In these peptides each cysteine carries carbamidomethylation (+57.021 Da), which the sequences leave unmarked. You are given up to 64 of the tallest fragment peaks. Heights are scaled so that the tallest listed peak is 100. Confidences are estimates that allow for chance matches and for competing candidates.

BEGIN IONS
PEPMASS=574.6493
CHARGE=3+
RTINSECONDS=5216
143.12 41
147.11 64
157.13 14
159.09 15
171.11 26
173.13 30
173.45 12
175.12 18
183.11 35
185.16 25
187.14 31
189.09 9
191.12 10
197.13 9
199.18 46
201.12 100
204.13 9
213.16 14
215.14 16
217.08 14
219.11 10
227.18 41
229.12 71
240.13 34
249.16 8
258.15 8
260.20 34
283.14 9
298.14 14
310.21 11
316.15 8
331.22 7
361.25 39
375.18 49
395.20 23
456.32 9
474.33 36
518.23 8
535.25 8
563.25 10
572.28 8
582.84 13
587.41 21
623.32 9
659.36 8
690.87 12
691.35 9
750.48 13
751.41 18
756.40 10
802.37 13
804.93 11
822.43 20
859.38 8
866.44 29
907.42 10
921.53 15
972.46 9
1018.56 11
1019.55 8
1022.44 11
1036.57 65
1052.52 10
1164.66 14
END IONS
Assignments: 147.11 y1, 187.14 int LT-CO, 189.09 int SE-CO, 197.13 int LT-H2O, 199.18 int LL-CO, 201.12 a2, 215.14 int LT, 217.08 int SE, 227.18 int LL, 229.12 b2, 240.13 int EK-H2O, 258.15 int EK, 260.20 y2, 298.14 int DLS-H2O, 316.15 int DLS, 361.25 y3, 456.32 y4-H2O, 474.33 y4, 582.84 y10^2, 587.41 y5, 690.87 y12^2, 750.48 y6, 804.93 y14^2, 972.46 b9, 1018.56 y9-H2O, 1019.55 y9-NH3, 1036.57 y9, 1164.66 y10
Candidates, best first:
* IDLSEKDGNYLLTIK (99%)
Molecular formula: C77H128N18O26
Calculated mass: 1720.9247 Da
Mass error: +0.8 ppm
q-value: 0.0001
From protein: Lipoprotein (HMPREF0397_0096, D5RA61)
Organism: Fusobacterium nucleatum
Residues the ladder does not order: S4-E5, D7-N9

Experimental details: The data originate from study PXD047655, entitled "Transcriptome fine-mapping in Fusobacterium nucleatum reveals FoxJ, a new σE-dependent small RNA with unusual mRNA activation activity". The sample was sourced from Fusobacterium nucleatum subsp. nucleatum ATCC 23726. Sample details: strain: ATCC 23726; material: cells; genome: NZ_CP028109.1. Protease for the digest: trypsin. For these measurements the instrument was Orbitrap Fusion and fragmentation was done by HCD.